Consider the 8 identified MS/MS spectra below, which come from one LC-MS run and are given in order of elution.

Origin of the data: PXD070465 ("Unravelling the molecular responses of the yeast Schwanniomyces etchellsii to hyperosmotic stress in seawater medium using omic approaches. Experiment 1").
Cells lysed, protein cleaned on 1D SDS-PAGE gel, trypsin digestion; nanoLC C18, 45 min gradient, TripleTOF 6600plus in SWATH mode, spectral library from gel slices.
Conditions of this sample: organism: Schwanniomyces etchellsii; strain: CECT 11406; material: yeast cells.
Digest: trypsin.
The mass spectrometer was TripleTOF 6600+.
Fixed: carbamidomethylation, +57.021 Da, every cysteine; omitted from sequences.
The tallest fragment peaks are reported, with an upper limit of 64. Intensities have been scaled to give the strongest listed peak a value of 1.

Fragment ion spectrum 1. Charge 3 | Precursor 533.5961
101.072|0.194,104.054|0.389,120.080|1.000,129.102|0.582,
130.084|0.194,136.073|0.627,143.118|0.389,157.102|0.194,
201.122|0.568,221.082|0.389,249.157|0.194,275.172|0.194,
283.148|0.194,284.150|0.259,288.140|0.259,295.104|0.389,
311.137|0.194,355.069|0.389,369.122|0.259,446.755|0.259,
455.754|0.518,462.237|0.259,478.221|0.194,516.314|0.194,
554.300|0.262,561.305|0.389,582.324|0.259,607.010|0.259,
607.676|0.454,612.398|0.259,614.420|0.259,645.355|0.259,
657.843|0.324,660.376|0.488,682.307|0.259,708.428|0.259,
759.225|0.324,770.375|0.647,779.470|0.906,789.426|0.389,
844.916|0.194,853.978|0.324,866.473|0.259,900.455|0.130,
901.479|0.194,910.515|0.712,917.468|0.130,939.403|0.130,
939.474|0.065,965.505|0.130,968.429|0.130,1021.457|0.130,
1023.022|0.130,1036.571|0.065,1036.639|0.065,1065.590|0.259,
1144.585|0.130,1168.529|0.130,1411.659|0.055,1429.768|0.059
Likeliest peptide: NHPWFQEVVWEK - 90%
PTMs: none; Error: -0.8 ppm; Share of listed intensity explained: 24%; Bonds covered: 5 of 11; Measured neutral mass: 1597.766 Da
Ions assigned:
101.072|0.194 immonium Q,104.054|0.389 ?,120.080|1.000 immonium F,129.102|0.582 y1-H2O,
130.084|0.194 y1-NH3,136.073|0.627 ?,143.118|0.389 ?,157.102|0.194 ?,
201.122|0.568 ?,221.082|0.389 ?,249.157|0.194 ?,275.172|0.194 ?,
283.148|0.194 ?,284.150|0.259 ?,288.140|0.259 ?,295.104|0.389 ?,
311.137|0.194 ?,355.069|0.389 ?,369.122|0.259 ?,446.755|0.259 ?,
455.754|0.518 ?,462.237|0.259 y3,478.221|0.194 ?,516.314|0.194 ?,
554.300|0.262 ?,561.305|0.389 y4,582.324|0.259 ?,607.010|0.259 ?,
607.676|0.454 ?,612.398|0.259 ?,614.420|0.259 ?,645.355|0.259 ?,
657.843|0.324 ?,660.376|0.488 y5,682.307|0.259 b5,708.428|0.259 ?,
759.225|0.324 ?,770.375|0.647 ?,779.470|0.906 ?,789.426|0.389 y6,
844.916|0.194 ?,853.978|0.324 ?,866.473|0.259 ?,900.455|0.130 y7-NH3,
901.479|0.194 ?,910.515|0.712 ?,917.468|0.130 y7,939.403|0.130 b7,
939.474|0.065 ?,965.505|0.130 ?,968.429|0.130 ?,1021.457|0.130 b8-NH3,
1023.022|0.130 ?,1036.571|0.065 ?,1036.639|0.065 ?,1065.590|0.259 ?,
1144.585|0.130 ?,1168.529|0.130 ?,1411.659|0.055 ?,1429.768|0.059 ?

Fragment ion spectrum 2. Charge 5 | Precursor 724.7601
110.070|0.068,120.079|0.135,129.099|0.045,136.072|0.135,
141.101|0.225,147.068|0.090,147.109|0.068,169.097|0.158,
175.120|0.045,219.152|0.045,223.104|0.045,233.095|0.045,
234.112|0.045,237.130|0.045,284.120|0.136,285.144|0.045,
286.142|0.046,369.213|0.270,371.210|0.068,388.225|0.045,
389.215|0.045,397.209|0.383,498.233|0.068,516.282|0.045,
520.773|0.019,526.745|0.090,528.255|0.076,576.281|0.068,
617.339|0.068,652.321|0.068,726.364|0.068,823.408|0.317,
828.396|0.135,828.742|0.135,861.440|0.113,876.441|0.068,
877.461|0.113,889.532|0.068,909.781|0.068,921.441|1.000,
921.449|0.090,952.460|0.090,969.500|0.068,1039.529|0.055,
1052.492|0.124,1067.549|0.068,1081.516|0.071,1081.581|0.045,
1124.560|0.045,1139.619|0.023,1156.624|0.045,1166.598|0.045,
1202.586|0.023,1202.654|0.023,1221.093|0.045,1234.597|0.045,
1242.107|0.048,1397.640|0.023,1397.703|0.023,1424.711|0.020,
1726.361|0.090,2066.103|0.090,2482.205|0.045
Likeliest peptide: APPIHATTSYVFNDSEHGANLFGLKEPGMIYSR - 90%
PTMs: none; Error: +2.1 ppm; Share of listed intensity explained: 25%; Bonds covered: 9 of 32; Measured neutral mass: 3618.764 Da
Ions assigned:
110.070|0.068 immonium H,120.079|0.135 immonium F,129.099|0.045 ?,136.072|0.135 ?,
141.101|0.225 a2,147.068|0.090 ?,147.109|0.068 ?,169.097|0.158 b2,
175.120|0.045 y1,219.152|0.045 ?,223.104|0.045 ?,233.095|0.045 ?,
234.112|0.045 ?,237.130|0.045 ?,284.120|0.136 ?,285.144|0.045 ?,
286.142|0.046 ?,369.213|0.270 ?,371.210|0.068 ?,388.225|0.045 ?,
389.215|0.045 ?,397.209|0.383 ?,498.233|0.068 ?,516.282|0.045 ?,
520.773|0.019 ?,526.745|0.090 ?,528.255|0.076 ?,576.281|0.068 ?,
617.339|0.068 PPIHAT internal,652.321|0.068 y5-NH3,726.364|0.068 y6,823.408|0.317 y7,
828.396|0.135 ?,828.742|0.135 ?,861.440|0.113 ?,876.441|0.068 b9,
877.461|0.113 ?,889.532|0.068 ?,909.781|0.068 ?,921.441|1.000 ?,
921.449|0.090 ?,952.460|0.090 y8,969.500|0.068 ?,1039.529|0.055 b10,
1052.492|0.124 ?,1067.549|0.068 ?,1081.516|0.071 ?,1081.581|0.045 ?,
1124.560|0.045 ?,1139.619|0.023 ?,1156.624|0.045 ?,1166.598|0.045 ?,
1202.586|0.023 ?,1202.654|0.023 ?,1221.093|0.045 ?,1234.597|0.045 ?,
1242.107|0.048 ?,1397.640|0.023 ?,1397.703|0.023 y12,1424.711|0.020 ?,
1726.361|0.090 y31++,2066.103|0.090 ?,2482.205|0.045 y22

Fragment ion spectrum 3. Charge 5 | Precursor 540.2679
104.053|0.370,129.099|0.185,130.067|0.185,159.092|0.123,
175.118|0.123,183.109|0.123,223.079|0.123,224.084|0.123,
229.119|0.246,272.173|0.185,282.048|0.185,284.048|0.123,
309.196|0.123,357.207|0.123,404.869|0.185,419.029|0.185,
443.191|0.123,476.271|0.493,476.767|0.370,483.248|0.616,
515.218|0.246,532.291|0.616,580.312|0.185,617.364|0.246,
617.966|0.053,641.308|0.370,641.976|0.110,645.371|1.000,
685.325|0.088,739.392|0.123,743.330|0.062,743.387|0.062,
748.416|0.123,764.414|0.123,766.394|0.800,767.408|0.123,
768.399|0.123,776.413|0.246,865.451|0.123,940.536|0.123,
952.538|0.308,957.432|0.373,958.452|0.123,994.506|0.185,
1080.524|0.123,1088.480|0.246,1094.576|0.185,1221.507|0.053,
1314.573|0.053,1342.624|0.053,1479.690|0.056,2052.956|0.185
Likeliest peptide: VREFLMAEIEHYVDPEDKSHPR - 90%
PTMs: none; Error: +0.5 ppm; Share of listed intensity explained: 37%; Bonds covered: 10 of 21; Measured neutral mass: 2696.303 Da
Ions assigned:
104.053|0.370 immonium M,129.099|0.185 ?,130.067|0.185 ?,159.092|0.123 ?,
175.118|0.123 y1,183.109|0.123 ?,223.079|0.123 ?,224.084|0.123 ?,
229.119|0.246 ?,272.173|0.185 y2,282.048|0.185 ?,284.048|0.123 ?,
309.196|0.123 ?,357.207|0.123 ?,404.869|0.185 ?,419.029|0.185 ?,
443.191|0.123 ?,476.271|0.493 ?,476.767|0.370 ?,483.248|0.616 y8++,
515.218|0.246 ?,532.291|0.616 b4,580.312|0.185 ?,617.364|0.246 ?,
617.966|0.053 ?,641.308|0.370 y16+++,641.976|0.110 ?,645.371|1.000 b5,
685.325|0.088 ?,739.392|0.123 y6,743.330|0.062 ?,743.387|0.062 ?,
748.416|0.123 a6,764.414|0.123 ?,766.394|0.800 ?,767.408|0.123 ?,
768.399|0.123 ?,776.413|0.246 b6,865.451|0.123 ?,940.536|0.123 ?,
952.538|0.308 ?,957.432|0.373 ?,958.452|0.123 ?,994.506|0.185 ?,
1080.524|0.123 y9,1088.480|0.246 ?,1094.576|0.185 ?,1221.507|0.053 ?,
1314.573|0.053 ?,1342.624|0.053 y11,1479.690|0.056 y12,2052.956|0.185 y17

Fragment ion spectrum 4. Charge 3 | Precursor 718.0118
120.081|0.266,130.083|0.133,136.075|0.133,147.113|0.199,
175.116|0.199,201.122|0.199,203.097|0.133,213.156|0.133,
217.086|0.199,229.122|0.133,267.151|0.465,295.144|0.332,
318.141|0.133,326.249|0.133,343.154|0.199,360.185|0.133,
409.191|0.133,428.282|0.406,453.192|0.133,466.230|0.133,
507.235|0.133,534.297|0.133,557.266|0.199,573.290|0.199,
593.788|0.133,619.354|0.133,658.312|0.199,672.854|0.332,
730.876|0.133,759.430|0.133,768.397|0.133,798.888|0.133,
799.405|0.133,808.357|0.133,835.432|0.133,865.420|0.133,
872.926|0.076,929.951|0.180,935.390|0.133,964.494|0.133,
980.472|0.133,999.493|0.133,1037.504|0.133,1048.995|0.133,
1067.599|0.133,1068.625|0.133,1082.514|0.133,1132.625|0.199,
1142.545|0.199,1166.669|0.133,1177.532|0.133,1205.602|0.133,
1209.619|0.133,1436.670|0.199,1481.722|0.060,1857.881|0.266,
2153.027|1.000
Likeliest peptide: FFNFHDIRNEIENETAR - 90%
PTMs: none; Error: +0.1 ppm; Share of listed intensity explained: 22%; Bonds covered: 5 of 16; Measured neutral mass: 2151.014 Da
Ions assigned:
120.081|0.266 immonium F,130.083|0.133 ?,136.075|0.133 ?,147.113|0.199 ?,
175.116|0.199 y1,201.122|0.199 ?,203.097|0.133 ?,213.156|0.133 ?,
217.086|0.199 ?,229.122|0.133 ?,267.151|0.465 a2,295.144|0.332 b2,
318.141|0.133 ?,326.249|0.133 ?,343.154|0.199 ?,360.185|0.133 ?,
409.191|0.133 b3,428.282|0.406 ?,453.192|0.133 ?,466.230|0.133 ?,
507.235|0.133 ?,534.297|0.133 ?,557.266|0.199 ?,573.290|0.199 ?,
593.788|0.133 ?,619.354|0.133 ?,658.312|0.199 ?,672.854|0.332 y11++,
730.876|0.133 ?,759.430|0.133 ?,768.397|0.133 ?,798.888|0.133 y13++,
799.405|0.133 ?,808.357|0.133 b6,835.432|0.133 ?,865.420|0.133 ?,
872.926|0.076 ?,929.951|0.180 ?,935.390|0.133 ?,964.494|0.133 ?,
980.472|0.133 ?,999.493|0.133 ?,1037.504|0.133 ?,1048.995|0.133 ?,
1067.599|0.133 ?,1068.625|0.133 ?,1082.514|0.133 ?,1132.625|0.199 ?,
1142.545|0.199 ?,1166.669|0.133 ?,1177.532|0.133 ?,1205.602|0.133 ?,
1209.619|0.133 ?,1436.670|0.199 ?,1481.722|0.060 ?,1857.881|0.266 y15,
2153.027|1.000 ?

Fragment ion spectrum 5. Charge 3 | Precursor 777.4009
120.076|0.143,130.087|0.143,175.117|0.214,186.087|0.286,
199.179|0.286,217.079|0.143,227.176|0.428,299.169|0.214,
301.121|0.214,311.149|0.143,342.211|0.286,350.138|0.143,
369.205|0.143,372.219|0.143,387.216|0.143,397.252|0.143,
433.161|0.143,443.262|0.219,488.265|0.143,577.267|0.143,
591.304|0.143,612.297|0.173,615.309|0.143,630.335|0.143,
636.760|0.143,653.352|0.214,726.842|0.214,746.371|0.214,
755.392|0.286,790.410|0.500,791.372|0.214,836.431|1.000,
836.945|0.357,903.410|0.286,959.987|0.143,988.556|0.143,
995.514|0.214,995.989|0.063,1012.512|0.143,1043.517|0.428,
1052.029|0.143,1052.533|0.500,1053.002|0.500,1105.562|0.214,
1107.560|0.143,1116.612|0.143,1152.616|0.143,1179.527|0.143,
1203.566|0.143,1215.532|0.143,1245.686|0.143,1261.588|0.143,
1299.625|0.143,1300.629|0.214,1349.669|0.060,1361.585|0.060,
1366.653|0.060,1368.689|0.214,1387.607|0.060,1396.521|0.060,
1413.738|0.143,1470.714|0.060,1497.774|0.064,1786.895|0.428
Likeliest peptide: LLDTTDPDTLEQVVHTTYIR - 90%
PTMs: none; Error: +0.3 ppm; Share of listed intensity explained: 33%; Bonds covered: 8 of 19; Measured neutral mass: 2329.181 Da
Ions assigned:
120.076|0.143 ?,130.087|0.143 ?,175.117|0.214 y1,186.087|0.286 ?,
199.179|0.286 a2,217.079|0.143 ?,227.176|0.428 b2,299.169|0.214 ?,
301.121|0.214 ?,311.149|0.143 ?,342.211|0.286 ?,350.138|0.143 ?,
369.205|0.143 ?,372.219|0.143 ?,387.216|0.143 ?,397.252|0.143 ?,
433.161|0.143 ?,443.262|0.219 ?,488.265|0.143 ?,577.267|0.143 ?,
591.304|0.143 ?,612.297|0.173 ?,615.309|0.143 ?,630.335|0.143 ?,
636.760|0.143 ?,653.352|0.214 y5,726.842|0.214 ?,746.371|0.214 ?,
755.392|0.286 ?,790.410|0.500 y6,791.372|0.214 ?,836.431|1.000 y14++,
836.945|0.357 ?,903.410|0.286 ?,959.987|0.143 ?,988.556|0.143 y8,
995.514|0.214 ?,995.989|0.063 ?,1012.512|0.143 ?,1043.517|0.428 y18-H2O++,
1052.029|0.143 ?,1052.533|0.500 y18++,1053.002|0.500 ?,1105.562|0.214 ?,
1107.560|0.143 ?,1116.612|0.143 y9,1152.616|0.143 ?,1179.527|0.143 ?,
1203.566|0.143 ?,1215.532|0.143 ?,1245.686|0.143 ?,1261.588|0.143 ?,
1299.625|0.143 ?,1300.629|0.214 ?,1349.669|0.060 ?,1361.585|0.060 ?,
1366.653|0.060 ?,1368.689|0.214 ?,1387.607|0.060 ?,1396.521|0.060 ?,
1413.738|0.143 ?,1470.714|0.060 ?,1497.774|0.064 ?,1786.895|0.428 y15

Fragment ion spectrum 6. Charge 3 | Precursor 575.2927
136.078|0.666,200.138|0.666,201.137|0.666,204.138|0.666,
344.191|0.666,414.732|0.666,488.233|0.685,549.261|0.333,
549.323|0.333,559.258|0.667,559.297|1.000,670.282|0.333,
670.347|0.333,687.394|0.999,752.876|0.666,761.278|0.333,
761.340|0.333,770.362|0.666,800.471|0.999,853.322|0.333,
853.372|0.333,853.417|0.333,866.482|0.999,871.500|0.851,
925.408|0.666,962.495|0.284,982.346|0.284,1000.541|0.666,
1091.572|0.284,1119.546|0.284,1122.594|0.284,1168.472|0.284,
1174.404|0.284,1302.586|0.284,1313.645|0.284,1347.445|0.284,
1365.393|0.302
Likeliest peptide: EAAAYAFEALQNQLGK - 90%
PTMs: none; Error: -0.8 ppm; Share of listed intensity explained: 31%; Bonds covered: 5 of 15; Measured neutral mass: 1722.856 Da
Ions assigned:
136.078|0.666 immonium Y,200.138|0.666 ?,201.137|0.666 ?,204.138|0.666 y2,
344.191|0.666 y6++,414.732|0.666 ?,488.233|0.685 ?,549.261|0.333 ?,
549.323|0.333 ?,559.258|0.667 b6-H2O,559.297|1.000 ?,670.282|0.333 ?,
670.347|0.333 y6-NH3,687.394|0.999 ?,752.876|0.666 ?,761.278|0.333 ?,
761.340|0.333 ?,770.362|0.666 ?,800.471|0.999 y7,853.322|0.333 ?,
853.372|0.333 b8,853.417|0.333 ?,866.482|0.999 ?,871.500|0.851 y8,
925.408|0.666 ?,962.495|0.284 ?,982.346|0.284 ?,1000.541|0.666 y9,
1091.572|0.284 ?,1119.546|0.284 ?,1122.594|0.284 ?,1168.472|0.284 ?,
1174.404|0.284 ?,1302.586|0.284 ?,1313.645|0.284 ?,1347.445|0.284 ?,
1365.393|0.302 ?

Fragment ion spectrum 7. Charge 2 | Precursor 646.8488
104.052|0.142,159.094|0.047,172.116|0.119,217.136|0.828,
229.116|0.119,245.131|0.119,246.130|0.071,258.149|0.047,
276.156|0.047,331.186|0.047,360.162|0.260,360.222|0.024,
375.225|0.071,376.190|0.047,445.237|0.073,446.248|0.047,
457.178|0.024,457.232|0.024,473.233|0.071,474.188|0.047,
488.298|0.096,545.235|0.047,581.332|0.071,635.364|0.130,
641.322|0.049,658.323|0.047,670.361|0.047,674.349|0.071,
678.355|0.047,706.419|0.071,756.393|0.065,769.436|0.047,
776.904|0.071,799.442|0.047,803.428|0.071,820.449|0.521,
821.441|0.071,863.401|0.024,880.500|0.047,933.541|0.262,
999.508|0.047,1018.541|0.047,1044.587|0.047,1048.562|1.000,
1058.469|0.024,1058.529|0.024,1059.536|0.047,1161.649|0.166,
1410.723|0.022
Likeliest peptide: MLDINAFLVEK - 99%
PTMs: none; Error: -1.2 ppm; Share of listed intensity explained: 66%; Bonds covered: 8 of 10; Measured neutral mass: 1291.683 Da
Ions assigned:
104.052|0.142 immonium M,159.094|0.047 ?,172.116|0.119 ?,217.136|0.828 a2,
229.116|0.119 ?,245.131|0.119 b2,246.130|0.071 ?,258.149|0.047 y2-H2O,
276.156|0.047 y2,331.186|0.047 ?,360.162|0.260 b3,360.222|0.024 ?,
375.225|0.071 y3,376.190|0.047 ?,445.237|0.073 ?,446.248|0.047 ?,
457.178|0.024 ?,457.232|0.024 ?,473.233|0.071 ?,474.188|0.047 ?,
488.298|0.096 ?,545.235|0.047 ?,581.332|0.071 y10++,635.364|0.130 ?,
641.322|0.049 ?,658.323|0.047 b6,670.361|0.047 ?,674.349|0.071 ?,
678.355|0.047 ?,706.419|0.071 y6,756.393|0.065 ?,769.436|0.047 ?,
776.904|0.071 ?,799.442|0.047 ?,803.428|0.071 y7-NH3,820.449|0.521 y7,
821.441|0.071 ?,863.401|0.024 ?,880.500|0.047 ?,933.541|0.262 y8,
999.508|0.047 ?,1018.541|0.047 ?,1044.587|0.047 ?,1048.562|1.000 y9,
1058.469|0.024 ?,1058.529|0.024 ?,1059.536|0.047 ?,1161.649|0.166 y10,
1410.723|0.022 ?

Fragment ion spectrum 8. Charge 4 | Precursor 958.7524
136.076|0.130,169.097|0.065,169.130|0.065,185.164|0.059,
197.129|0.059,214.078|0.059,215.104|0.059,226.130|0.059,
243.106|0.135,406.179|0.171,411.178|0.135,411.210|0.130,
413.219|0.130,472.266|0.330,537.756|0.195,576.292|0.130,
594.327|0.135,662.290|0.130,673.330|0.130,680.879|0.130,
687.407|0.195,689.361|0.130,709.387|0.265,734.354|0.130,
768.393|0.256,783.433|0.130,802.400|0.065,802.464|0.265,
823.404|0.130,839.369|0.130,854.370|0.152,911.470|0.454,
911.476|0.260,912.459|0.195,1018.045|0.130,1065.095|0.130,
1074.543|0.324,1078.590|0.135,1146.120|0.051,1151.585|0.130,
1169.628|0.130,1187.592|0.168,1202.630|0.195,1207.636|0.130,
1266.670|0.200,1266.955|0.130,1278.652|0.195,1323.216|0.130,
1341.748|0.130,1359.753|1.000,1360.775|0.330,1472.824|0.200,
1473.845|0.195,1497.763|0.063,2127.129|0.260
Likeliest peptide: QADIAPLMAYLIGANYPANSVGELPLAYLDSKPVEK - 90%
PTMs: none; Error: +0.0 ppm; Share of listed intensity explained: 44%; Bonds covered: 11 of 35; Measured neutral mass: 3830.980 Da
Ions assigned:
136.076|0.130 immonium Y,169.097|0.065 AP internal,169.130|0.065 ?,185.164|0.059 ?,
197.129|0.059 PV internal,214.078|0.059 ?,215.104|0.059 ?,226.130|0.059 ?,
243.106|0.135 ?,406.179|0.171 ?,411.178|0.135 ?,411.210|0.130 ?,
413.219|0.130 ?,472.266|0.330 ?,537.756|0.195 ?,576.292|0.130 PLMAY internal,
594.327|0.135 ?,662.290|0.130 ?,673.330|0.130 ?,680.879|0.130 ?,
687.407|0.195 y6,689.361|0.130 ?,709.387|0.265 b7,734.354|0.130 ?,
768.393|0.256 ?,783.433|0.130 ?,802.400|0.065 ?,802.464|0.265 ?,
823.404|0.130 b8-NH3,839.369|0.130 ?,854.370|0.152 ?,911.470|0.454 b9,
911.476|0.260 ?,912.459|0.195 ?,1018.045|0.130 ?,1065.095|0.130 ?,
1074.543|0.324 b10,1078.590|0.135 y9,1146.120|0.051 ?,1151.585|0.130 ?,
1169.628|0.130 ?,1187.592|0.168 b11,1202.630|0.195 y22++,1207.636|0.130 ?,
1266.670|0.200 y24++,1266.955|0.130 ?,1278.652|0.195 ?,1323.216|0.130 y25++,
1341.748|0.130 y12-H2O,1359.753|1.000 y12,1360.775|0.330 ?,1472.824|0.200 y13,
1473.845|0.195 ?,1497.763|0.063 ?,2127.129|0.260 y20